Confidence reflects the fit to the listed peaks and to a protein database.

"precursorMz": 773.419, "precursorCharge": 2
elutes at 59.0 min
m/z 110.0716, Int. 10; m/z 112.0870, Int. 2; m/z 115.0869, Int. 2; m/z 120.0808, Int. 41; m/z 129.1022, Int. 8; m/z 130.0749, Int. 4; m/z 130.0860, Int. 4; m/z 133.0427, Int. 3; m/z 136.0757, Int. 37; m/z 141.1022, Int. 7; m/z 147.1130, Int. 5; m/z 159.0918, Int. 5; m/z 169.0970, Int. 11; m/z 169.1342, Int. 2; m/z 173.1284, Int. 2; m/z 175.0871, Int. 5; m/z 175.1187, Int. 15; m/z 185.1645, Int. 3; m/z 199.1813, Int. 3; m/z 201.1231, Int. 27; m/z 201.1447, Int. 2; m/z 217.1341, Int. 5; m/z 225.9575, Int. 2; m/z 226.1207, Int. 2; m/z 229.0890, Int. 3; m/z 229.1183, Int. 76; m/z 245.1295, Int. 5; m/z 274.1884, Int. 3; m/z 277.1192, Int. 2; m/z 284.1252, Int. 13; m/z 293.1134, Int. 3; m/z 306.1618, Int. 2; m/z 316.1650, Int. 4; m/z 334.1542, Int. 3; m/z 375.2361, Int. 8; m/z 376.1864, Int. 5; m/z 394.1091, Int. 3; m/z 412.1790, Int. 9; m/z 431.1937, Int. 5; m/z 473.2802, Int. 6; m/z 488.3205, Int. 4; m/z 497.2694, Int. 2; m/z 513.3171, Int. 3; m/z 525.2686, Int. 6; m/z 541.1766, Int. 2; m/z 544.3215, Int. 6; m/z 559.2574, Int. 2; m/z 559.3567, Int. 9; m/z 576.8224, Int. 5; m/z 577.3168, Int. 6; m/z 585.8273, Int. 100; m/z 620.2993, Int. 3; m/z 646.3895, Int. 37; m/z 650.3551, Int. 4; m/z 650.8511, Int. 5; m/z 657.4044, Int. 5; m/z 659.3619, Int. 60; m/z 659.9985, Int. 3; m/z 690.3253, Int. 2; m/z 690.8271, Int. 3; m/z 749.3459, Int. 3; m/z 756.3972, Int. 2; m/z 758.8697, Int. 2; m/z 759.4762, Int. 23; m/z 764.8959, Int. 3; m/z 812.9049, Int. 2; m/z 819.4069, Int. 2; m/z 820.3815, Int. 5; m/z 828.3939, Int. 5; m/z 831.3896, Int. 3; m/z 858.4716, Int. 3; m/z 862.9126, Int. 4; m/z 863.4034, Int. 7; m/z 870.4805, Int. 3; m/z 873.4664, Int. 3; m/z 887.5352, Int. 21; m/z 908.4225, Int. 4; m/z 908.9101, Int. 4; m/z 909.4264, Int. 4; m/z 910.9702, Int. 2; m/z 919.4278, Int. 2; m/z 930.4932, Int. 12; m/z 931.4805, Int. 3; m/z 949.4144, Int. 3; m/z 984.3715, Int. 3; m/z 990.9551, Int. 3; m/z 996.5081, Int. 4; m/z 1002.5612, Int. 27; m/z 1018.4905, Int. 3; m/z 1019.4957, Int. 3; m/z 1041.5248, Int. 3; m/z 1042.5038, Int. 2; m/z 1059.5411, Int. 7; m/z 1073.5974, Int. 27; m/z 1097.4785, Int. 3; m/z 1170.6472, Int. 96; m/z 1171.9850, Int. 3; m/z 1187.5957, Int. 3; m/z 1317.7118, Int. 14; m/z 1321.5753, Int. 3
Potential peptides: {"VEFPADQLSALTVR": "high"}
Chemical formula: C69H112N18O22
Theoretical neutral mass: 1544.8199 Da
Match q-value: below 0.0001
Taxon: Scophthalmus maximus
Order not shown by the fragments: V1-E2
Annotated peaks: 112.0870 is immonium R-NH3; 120.0808 is immonium F; 141.1022 is int PA-CO; 169.0970 is int PA; 175.1187 is y1; 201.1231 is a2; 217.1341 is int FP-CO; 229.1183 is b2; 245.1295 is int FP; 274.1884 is y2; 277.1192 is int EF; 284.1252 is int PAD; 316.1650 is int FPA; 375.2361 is y3; 376.1864 is b3; 431.1937 is int FPAD; 488.3205 is y4; 525.2686 is int PADQL; 559.3567 is y5; 576.8224 is y11-H2O++; 577.3168 is y11-NH3++; 585.8273 is y11++; 646.3895 is y6; 650.3551 is y12-H2O++; 650.8511 is y12-NH3++; 659.3619 is y12++; 759.4762 is y7; 764.8959 is p-NH3++; 887.5352 is y8; 1002.5612 is y9; 1073.5974 is y10; 1170.6472 is y11; 1317.7118 is y12

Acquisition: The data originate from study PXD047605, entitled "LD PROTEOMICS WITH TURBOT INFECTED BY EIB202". Taxonomy: Scophthalmus maximus. Sample details: material: liver lipid droplets; time: 48 hours post-injection; treatment: PBS injection (control). The peptides result from digestion with trypsin. Precursors were fragmented using HCD; instrument: Q Exactive HF.